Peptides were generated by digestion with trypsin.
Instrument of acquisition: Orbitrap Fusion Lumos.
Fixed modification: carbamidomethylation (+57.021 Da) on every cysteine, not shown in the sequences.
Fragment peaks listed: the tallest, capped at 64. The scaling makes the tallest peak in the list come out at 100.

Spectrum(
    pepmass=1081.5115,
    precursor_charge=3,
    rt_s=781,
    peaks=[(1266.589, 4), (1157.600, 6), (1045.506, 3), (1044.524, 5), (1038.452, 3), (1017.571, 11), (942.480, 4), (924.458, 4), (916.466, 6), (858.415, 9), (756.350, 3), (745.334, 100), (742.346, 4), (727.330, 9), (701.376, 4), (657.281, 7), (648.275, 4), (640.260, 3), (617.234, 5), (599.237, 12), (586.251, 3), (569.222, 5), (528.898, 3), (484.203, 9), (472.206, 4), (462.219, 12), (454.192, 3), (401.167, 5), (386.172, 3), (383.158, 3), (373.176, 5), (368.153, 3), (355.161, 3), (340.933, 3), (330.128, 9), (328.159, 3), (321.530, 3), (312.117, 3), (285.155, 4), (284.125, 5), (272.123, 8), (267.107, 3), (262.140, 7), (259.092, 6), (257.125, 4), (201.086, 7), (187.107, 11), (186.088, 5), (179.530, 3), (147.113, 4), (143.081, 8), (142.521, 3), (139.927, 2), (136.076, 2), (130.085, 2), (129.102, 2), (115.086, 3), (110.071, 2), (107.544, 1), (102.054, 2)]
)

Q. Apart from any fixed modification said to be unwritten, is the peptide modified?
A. Yes, it bears oxidation on M18 and oxidation on M20.

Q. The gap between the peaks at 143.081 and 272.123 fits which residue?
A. The match is glutamate (E): gap 129.042, residue mass 129.043.

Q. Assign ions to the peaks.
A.
102.054 → immonium E
110.071 → immonium H
115.086 → a2+
129.102 → y1-H2O+
130.085 → y1-NH3+
143.081 → b2+
147.113 → y1+
186.088 → internal AN
187.107 → internal SV
201.086 → internal AE
257.125 → internal ANA
259.092 → internal EE
262.140 → y2+
272.123 → b3+
284.125 → internal PGE
285.155 → internal NAV
312.117 → internal AEE-H2O
330.128 → internal AEE
355.161 → internal PGEA
373.176 → y7++
383.158 → b4-H2O+
401.167 → b4+
454.192 → b5-H2O+
462.219 → y4+
472.206 → b5+
484.203 → internal PGEAE
569.222 → b6-NH3+
586.251 → b6+
640.260 → b7-NH3+
648.275 → y6+
657.281 → b7+
727.330 → y7-H2O+
745.334 → y7+
756.350 → b8+
858.415 → y8+
1044.524 → y10+
1157.600 → y11+

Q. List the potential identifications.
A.
1) AAEEANAVLGLDTQGDHM(ox)VM(ox)LSVIPGEAEDK [0.99]

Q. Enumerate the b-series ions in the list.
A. b2, b3, b4, b5, b6, b7 and b8.

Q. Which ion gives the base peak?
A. The peak at m/z 745.334 is assigned to y7+, which represents the last 7 residues (PGEAEDK), charge 1+.

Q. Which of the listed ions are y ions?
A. y1, y2, y4, y6, y7, y8, y10 and y11.

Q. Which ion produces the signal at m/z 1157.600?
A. m/z 1157.600 corresponds to y11+, i.e. the last 11 residues (LSVIPGEAEDK), charge 1+.